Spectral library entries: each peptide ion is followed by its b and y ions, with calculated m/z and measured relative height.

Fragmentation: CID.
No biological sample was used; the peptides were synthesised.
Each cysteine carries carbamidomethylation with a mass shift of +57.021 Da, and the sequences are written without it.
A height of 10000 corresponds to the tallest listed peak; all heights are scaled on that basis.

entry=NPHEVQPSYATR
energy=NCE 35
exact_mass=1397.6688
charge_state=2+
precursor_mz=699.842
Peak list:
moz:212.103 | h:10 | id:b2; moz:276.167 | h:9 | id:y2; moz:347.204 | h:17 | id:y3;
moz:349.162 | h:25 | id:b3; moz:353.169 | h:3 | id:b6 2+; moz:445.212 | h:4 | id:b8 2+;
moz:461.243 | h:18 | id:y8 2+; moz:478.204 | h:51 | id:b4; moz:510.267 | h:5 | id:y4;
moz:525.764 | h:13 | id:y9 2+; moz:562.262 | h:5 | id:b10 2+; moz:577.273 | h:73 | id:b5;
moz:594.294 | h:10000 | id:y10 2+; moz:597.299 | h:28 | id:y5; moz:642.820 | h:182 | id:y11 2+;
moz:694.352 | h:215 | id:y6; moz:705.331 | h:5 | id:b6; moz:802.384 | h:4 | id:b7;
moz:822.410 | h:204 | id:y7; moz:889.416 | h:8 | id:b8; moz:921.479 | h:442 | id:y8;
moz:1050.521 | h:312 | id:y9; moz:1052.480 | h:13 | id:b9; moz:1123.517 | h:9 | id:b10;
moz:1187.580 | h:48 | id:y10; moz:1224.564 | h:17 | id:b11; moz:1284.633 | h:1 | id:y11

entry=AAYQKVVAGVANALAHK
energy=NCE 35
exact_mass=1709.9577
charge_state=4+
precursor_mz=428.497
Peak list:
moz:143.081 | h:1171 | id:b2; moz:147.113 | h:462 | id:y1; moz:156.769 | h:477 | id:y4 3+;
moz:178.108 | h:12 | id:y3 2+; moz:218.462 | h:113 | id:y6 3+; moz:234.650 | h:161 | id:y4 2+;
moz:242.142 | h:305 | id:y7 3+; moz:270.169 | h:285 | id:y5 2+; moz:275.164 | h:325 | id:y8 3+;
moz:284.172 | h:262 | id:y2; moz:294.171 | h:366 | id:y9 3+; moz:306.145 | h:590 | id:b3;
moz:317.851 | h:2510 | id:y10 3+; moz:327.190 | h:4536 | id:y6 2+; moz:331.187 | h:2438 | id:b6 2+;
moz:350.873 | h:8960 | id:y11 3+; moz:355.209 | h:953 | id:y3; moz:362.709 | h:1287 | id:y7 2+;
moz:380.721 | h:5024 | id:b7 2+; moz:383.896 | h:1422 | id:y12 3+; moz:412.243 | h:2422 | id:y8 2+;
moz:416.240 | h:1591 | id:b8 2+; moz:434.203 | h:325 | id:b4; moz:440.754 | h:6548 | id:y9 2+;
moz:444.751 | h:349 | id:b9 2+; moz:468.293 | h:645 | id:y4; moz:469.281 | h:1887 | id:y14 3+;
moz:476.272 | h:10000 | id:y10 2+; moz:494.285 | h:594 | id:b10 2+; moz:522.291 | h:1376 | id:b16 3+;
moz:525.806 | h:4524 | id:y11 2+; moz:529.803 | h:450 | id:b11 2+; moz:539.330 | h:1104 | id:y5;
moz:547.314 | h:7119 | id:y16 3+; moz:562.298 | h:837 | id:b5; moz:575.341 | h:1041 | id:y12 2+;
moz:622.343 | h:355 | id:b13 2+; moz:639.388 | h:1526 | id:y13 2+; moz:653.373 | h:519 | id:y6;
moz:661.367 | h:2546 | id:b6; moz:678.885 | h:33 | id:b14 2+; moz:703.417 | h:118 | id:y14 2+;
moz:714.404 | h:73 | id:b15 2+; moz:724.410 | h:506 | id:y7; moz:760.435 | h:595 | id:b7;
moz:820.468 | h:17 | id:y16 2+; moz:823.478 | h:40 | id:y8; moz:831.472 | h:77 | id:b8;
moz:880.500 | h:53 | id:y9; moz:888.494 | h:132 | id:b9; moz:987.562 | h:20 | id:b10;
moz:1050.605 | h:10 | id:y11; moz:1058.599 | h:9 | id:b11

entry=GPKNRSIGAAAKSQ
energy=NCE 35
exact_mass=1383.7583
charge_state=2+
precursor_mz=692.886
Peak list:
moz:234.108 | h:312 | id:y2; moz:283.176 | h:149 | id:b3; moz:362.203 | h:1154 | id:y3;
moz:373.214 | h:8 | id:y8 2+; moz:377.222 | h:78 | id:b7 2+; moz:397.219 | h:157 | id:b4;
moz:405.733 | h:23 | id:b8 2+; moz:416.730 | h:98 | id:y9 2+; moz:433.241 | h:966 | id:y4;
moz:441.251 | h:343 | id:b9 2+; moz:476.770 | h:1478 | id:b10 2+; moz:494.780 | h:151 | id:y10 2+;
moz:504.278 | h:1053 | id:y5; moz:512.288 | h:6445 | id:b11 2+; moz:551.802 | h:351 | id:y11 2+;
moz:553.320 | h:535 | id:b5; moz:575.315 | h:347 | id:y6; moz:576.336 | h:10000 | id:b12 2+;
moz:615.849 | h:1432 | id:y12 2+; moz:619.852 | h:9673 | id:b13 2+; moz:632.336 | h:1316 | id:y7;
moz:640.353 | h:382 | id:b6; moz:664.376 | h:319 | id:y13 2+; moz:745.420 | h:250 | id:y8;
moz:753.437 | h:2073 | id:b7; moz:810.458 | h:651 | id:b8; moz:832.452 | h:395 | id:y9;
moz:881.495 | h:2281 | id:b9; moz:952.532 | h:3247 | id:b10; moz:988.553 | h:239 | id:y10;
moz:1023.569 | h:5703 | id:b11; moz:1102.596 | h:591 | id:y11; moz:1151.664 | h:1068 | id:b12;
moz:1230.691 | h:102 | id:y12; moz:1238.696 | h:98 | id:b13

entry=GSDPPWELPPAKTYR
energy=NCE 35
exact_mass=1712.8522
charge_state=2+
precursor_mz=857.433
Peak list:
moz:260.088 | h:11 | id:b3; moz:338.182 | h:24 | id:y2; moz:357.140 | h:35 | id:b4;
moz:439.230 | h:71 | id:y3; moz:454.193 | h:19 | id:b5; moz:473.279 | h:14 | id:y8 2+;
moz:567.325 | h:49 | id:y4; moz:630.840 | h:136 | id:y10 2+; moz:638.322 | h:46 | id:b12 2+;
moz:638.362 | h:46 | id:y5; moz:640.273 | h:116 | id:b6; moz:679.367 | h:320 | id:y11 2+;
moz:727.893 | h:10000 | id:y12 2+; moz:735.415 | h:126 | id:y6; moz:769.315 | h:275 | id:b7;
moz:770.378 | h:156 | id:b14 2+; moz:785.407 | h:210 | id:y13 2+; moz:832.468 | h:1471 | id:y7;
moz:882.399 | h:840 | id:b8; moz:945.552 | h:461 | id:y8; moz:979.452 | h:50 | id:b9;
moz:1074.594 | h:167 | id:y9; moz:1076.505 | h:64 | id:b10; moz:1147.542 | h:26 | id:b11;
moz:1260.674 | h:54 | id:y10; moz:1275.637 | h:51 | id:b12; moz:1357.726 | h:93 | id:y11;
moz:1376.684 | h:30 | id:b13; moz:1454.779 | h:103 | id:y12; moz:1539.748 | h:22 | id:b14;
moz:1569.806 | h:13 | id:y13

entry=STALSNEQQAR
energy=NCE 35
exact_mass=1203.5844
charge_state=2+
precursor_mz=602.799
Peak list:
moz:175.119 | h:375 | id:y1; moz:189.087 | h:170 | id:b2; moz:246.156 | h:1606 | id:y2;
moz:260.124 | h:1754 | id:b3; moz:316.162 | h:8 | id:y5 2+; moz:373.183 | h:2273 | id:y6 2+;
moz:373.208 | h:2273 | id:b4; moz:374.215 | h:2505 | id:y3; moz:416.699 | h:271 | id:y7 2+;
moz:460.240 | h:1057 | id:b5; moz:473.241 | h:1350 | id:y8 2+; moz:502.273 | h:3213 | id:y4;
moz:508.760 | h:4697 | id:y9 2+; moz:559.283 | h:235 | id:y10 2+; moz:574.283 | h:466 | id:b6;
moz:631.316 | h:2034 | id:y5; moz:703.326 | h:727 | id:b7; moz:745.359 | h:3726 | id:y6;
moz:831.384 | h:616 | id:b8; moz:832.391 | h:10000 | id:y7; moz:945.475 | h:1787 | id:y8;
moz:959.443 | h:748 | id:b9; moz:1016.512 | h:731 | id:y9; moz:1030.480 | h:820 | id:b10